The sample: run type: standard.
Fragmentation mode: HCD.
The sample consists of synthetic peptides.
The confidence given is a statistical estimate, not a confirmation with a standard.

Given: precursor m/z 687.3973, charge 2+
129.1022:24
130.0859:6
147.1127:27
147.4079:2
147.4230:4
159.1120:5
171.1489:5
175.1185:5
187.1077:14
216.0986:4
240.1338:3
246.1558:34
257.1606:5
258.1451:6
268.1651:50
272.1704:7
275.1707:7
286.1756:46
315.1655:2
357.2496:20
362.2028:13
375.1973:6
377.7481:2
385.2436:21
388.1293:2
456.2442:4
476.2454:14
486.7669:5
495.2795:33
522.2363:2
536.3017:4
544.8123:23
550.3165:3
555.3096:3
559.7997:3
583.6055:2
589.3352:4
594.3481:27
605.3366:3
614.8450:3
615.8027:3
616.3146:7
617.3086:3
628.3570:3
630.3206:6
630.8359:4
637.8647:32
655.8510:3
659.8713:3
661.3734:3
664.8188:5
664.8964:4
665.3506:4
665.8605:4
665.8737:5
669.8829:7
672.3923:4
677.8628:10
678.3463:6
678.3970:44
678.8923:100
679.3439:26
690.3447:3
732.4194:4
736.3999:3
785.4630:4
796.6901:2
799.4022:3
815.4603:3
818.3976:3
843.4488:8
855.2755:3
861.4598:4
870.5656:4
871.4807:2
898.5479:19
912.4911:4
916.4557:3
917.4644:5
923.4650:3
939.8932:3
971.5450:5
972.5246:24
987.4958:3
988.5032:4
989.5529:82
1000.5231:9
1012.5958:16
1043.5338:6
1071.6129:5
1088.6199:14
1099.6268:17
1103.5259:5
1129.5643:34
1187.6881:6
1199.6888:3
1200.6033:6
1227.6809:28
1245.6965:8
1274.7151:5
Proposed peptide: VSVVPRFINSQK (very strong, 99%)
Mods: none | Theoretical neutral mass: 1372.7827 Da | Error: -1.9 ppm | Explained intensity: 61% | Measured neutral mass: 1372.780 Da
Fragment annotation: 129.1022 y1-H2O, 130.0859 y1-NH3, 147.1127 y1, 159.1120 a2, 187.1077 b2, 216.0986 internal SQ, 257.1606 y2-H2O, 258.1451 y2-NH3, 268.1651 b3-H2O, 275.1707 y2, 286.1756 b3, 315.1655 internal INS, 357.2496 a4, 362.2028 y3, 385.2436 b4, 476.2454 y4, 486.7669 y8-NH3^2, 495.2795 y8^2, 536.3017 y9-NH3^2, 544.8123 y9^2, 550.3165 b10^2, 589.3352 y5, 594.3481 y10^2, 605.3366 b11-H2O^2, 628.3570 internal PRFIN, 637.8647 y11^2, 678.3970 prec-H2O^2, 736.3999 y6, 785.4630 b7, 898.5479 b8, 971.5450 y8-H2O, 972.5246 y8-NH3, 989.5529 y8, 1012.5958 b9, 1088.6199 y9, 1099.6268 b10, 1187.6881 y10, 1199.6888 a11, 1227.6809 b11, 1274.7151 y11